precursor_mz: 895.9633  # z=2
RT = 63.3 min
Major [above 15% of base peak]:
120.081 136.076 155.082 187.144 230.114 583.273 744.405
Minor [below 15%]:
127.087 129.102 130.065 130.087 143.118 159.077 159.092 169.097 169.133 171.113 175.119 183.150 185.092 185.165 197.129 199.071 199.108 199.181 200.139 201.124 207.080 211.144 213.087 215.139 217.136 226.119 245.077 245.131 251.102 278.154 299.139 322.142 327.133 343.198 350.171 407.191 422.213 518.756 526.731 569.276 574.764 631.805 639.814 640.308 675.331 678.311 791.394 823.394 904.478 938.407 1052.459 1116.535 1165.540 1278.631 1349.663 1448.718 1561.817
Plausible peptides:
1. HAGGVTGGWDNLLAVIPGG (confidence 99%)
Modified residues: none
Chemical formula: C80H123N23O24
Backbone bonds with an ion: 9 of 18
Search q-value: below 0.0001
Protein: NADH dehydrogenase [ubiquinone] flavoprotein 1, mitochondrial (Ndufv1, Q91YT0)
Protein positions: 303-321
Protein's organism: Mus musculus
Measured neutral mass: 1789.912 Da
Cleavage: one end was not made by the enzyme
Identified fragments: y3 (230.114) | y4 (343.198) | b5 (422.213) | b9 (823.394) | b10 (938.407) | b11 (1052.459) | b11++ (526.731) | b12 (1165.540) | b12++ (583.273) | b13 (1278.631) | b13++ (639.814) | b14 (1349.663) | b14++ (675.331) | b15 (1448.718) | b16 (1561.817) | b12-NH3++ (574.764) | internal PG-CO (127.087) | internal AV-CO (143.118) | internal PG (155.082) | internal TG (159.077) | internal AV (171.113) | internal IP-CO (183.150) | internal VT (201.124) | internal IP (211.144) | imm(W) (159.092)

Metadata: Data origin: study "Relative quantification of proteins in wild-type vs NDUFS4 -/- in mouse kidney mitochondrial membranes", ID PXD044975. Origin (species): Mus musculus. Experimental condition: material: kidney mitochondrial membranes; genotype: wild type; health: healthy; time: age 4-5 weeks. For digestion, trypsin was used. Fragmentation by HCD; spectra measured on Q Exactive HF.